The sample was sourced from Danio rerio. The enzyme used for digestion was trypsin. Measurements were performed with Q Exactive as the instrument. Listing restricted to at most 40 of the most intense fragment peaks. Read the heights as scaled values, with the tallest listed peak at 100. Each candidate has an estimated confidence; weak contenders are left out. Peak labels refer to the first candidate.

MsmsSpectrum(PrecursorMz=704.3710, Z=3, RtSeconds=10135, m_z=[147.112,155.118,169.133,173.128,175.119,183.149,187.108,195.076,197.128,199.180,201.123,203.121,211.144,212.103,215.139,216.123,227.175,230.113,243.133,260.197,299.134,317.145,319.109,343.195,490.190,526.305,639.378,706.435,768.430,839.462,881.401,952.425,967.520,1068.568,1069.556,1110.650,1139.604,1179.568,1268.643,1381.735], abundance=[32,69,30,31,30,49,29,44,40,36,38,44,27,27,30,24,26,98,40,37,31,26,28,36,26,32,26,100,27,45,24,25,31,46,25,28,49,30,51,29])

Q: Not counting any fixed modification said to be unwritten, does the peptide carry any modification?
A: The answer is no.

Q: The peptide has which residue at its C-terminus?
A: That is lysine (K).

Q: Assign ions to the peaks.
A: 147.112 -> y1; 260.197 -> y2; 526.305 -> y4; 639.378 -> y5; 768.430 -> y6; 839.462 -> y7; 967.520 -> y8; 1068.568 -> y9; 1139.604 -> y10; 1268.643 -> y11; 1381.735 -> y12; 230.113 -> b2; 317.145 -> b3; 212.103 -> b2-H2O; 299.134 -> b3-H2O; 343.195 -> internal LQT

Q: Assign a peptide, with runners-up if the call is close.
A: TQSLQTALEATQAELHELK (prob. 99%)

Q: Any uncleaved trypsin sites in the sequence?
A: No site was missed.

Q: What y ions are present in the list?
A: y1, y2, y4, y5, y6, y7, y8, y9, y10, y11 and y12.

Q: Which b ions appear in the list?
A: b2 and b3.

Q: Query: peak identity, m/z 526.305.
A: The peak at m/z 526.305 belongs to y4, i.e. the last 4 residues (HELK), charge 1+.